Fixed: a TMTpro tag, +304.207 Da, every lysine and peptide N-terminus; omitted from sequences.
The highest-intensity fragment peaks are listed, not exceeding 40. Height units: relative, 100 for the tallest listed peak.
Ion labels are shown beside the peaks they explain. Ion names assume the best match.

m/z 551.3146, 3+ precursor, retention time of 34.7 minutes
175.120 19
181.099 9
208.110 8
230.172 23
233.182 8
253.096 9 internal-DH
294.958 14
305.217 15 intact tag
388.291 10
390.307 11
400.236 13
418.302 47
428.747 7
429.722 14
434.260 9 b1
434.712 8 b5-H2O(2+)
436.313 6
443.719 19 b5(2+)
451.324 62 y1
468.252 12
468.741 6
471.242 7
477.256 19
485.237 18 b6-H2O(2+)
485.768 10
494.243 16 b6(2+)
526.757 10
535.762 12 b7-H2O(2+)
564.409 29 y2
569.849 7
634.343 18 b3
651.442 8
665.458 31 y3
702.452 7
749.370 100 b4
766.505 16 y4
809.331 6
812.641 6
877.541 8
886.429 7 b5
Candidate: EAEDHTTIK
Probability: 0.99
Mods: only the fixed ones | Calculated monoisotopic mass: 1650.9074 Da | Error: +8.8 ppm | Bond coverage: 7 of 8 | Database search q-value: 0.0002 | Protein: Kin of IRRE-like protein 3 (Kirrel3, Q8BR86) | Position in protein: 591-599 | Organism: Mus musculus | Measured neutral mass: 1650.922 Da | Stretches of unproven order: A2-E3

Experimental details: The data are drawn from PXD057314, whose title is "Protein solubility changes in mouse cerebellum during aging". Source species: Mus musculus. Sample conditions: run type: fraction series; material: cerebellum; fraction: 42. Protease used: trypsin. Instrument: Orbitrap Exploris 480 (fragmentation by HCD).